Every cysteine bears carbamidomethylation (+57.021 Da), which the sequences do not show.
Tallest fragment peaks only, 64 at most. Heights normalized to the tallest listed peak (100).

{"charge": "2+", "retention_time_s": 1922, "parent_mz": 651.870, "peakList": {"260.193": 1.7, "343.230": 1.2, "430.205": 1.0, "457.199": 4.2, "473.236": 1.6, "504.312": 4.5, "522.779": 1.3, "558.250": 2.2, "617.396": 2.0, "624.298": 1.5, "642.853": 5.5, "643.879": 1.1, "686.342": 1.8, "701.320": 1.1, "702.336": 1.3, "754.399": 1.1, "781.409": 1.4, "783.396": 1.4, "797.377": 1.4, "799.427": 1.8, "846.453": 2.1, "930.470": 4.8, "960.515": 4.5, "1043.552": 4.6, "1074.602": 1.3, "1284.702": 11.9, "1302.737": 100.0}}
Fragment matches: 1302.737 [precursor+], 930.470 [b8+], 1043.552 [b9+], 504.312 [y4+], 960.515 [y8+], 846.453 [y7+], 617.396 [y5+], 686.342 [b6+], 799.427 [b7+], 260.193 [y2+], 781.409 [b7-H2O+], 343.230 [b3+]
Sequences that fit:
- KTLNNDIMLIK, 0.99
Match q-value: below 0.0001
Protein match: Serine protease 1 (PRSS1, P07477)
Position in protein: 102-112
Observed mass: 1301.725 Da

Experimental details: Protein digestion was performed with trypsin.